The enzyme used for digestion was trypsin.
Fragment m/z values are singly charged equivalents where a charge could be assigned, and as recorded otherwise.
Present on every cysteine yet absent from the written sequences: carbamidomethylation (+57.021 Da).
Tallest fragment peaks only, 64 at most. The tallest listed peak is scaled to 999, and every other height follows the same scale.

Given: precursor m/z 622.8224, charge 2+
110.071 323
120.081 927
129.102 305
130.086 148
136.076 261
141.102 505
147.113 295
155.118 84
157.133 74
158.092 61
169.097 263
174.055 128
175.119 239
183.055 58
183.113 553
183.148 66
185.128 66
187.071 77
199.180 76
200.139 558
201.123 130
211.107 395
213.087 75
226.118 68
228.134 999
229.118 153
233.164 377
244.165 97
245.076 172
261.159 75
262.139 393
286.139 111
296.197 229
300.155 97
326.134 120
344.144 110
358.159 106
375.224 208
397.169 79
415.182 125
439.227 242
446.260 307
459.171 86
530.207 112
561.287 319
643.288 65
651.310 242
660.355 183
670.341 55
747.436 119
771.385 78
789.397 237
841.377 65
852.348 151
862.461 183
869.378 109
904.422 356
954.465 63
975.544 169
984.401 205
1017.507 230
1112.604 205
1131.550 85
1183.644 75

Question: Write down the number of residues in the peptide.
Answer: 11 residues.

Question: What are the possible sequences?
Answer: LNLDEVDALDK
How sure: near certain, 99%

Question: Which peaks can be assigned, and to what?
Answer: y1-H2O at 129.102, y1-NH3 at 130.086, y1 at 147.113, a2 at 200.139, b2-NH3 at 211.107, b2 at 228.134, y2 at 262.139, int. VDA at 286.139, int. DAL at 300.155, int. DEV-H2O at 326.134, int. DEV at 344.144, int. LDE at 358.159, y3 at 375.224, int. EVDA at 415.182, y4 at 446.260, int. DEVD at 459.171, y5 at 561.287, y6 at 660.355, y7-H2O at 771.385, y7 at 789.397, y8 at 904.422, y9 at 1017.507, y10 at 1131.550

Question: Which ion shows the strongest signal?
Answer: Assignment for m/z 228.134: b2, i.e. the first 2 residues (LN), charge 1+.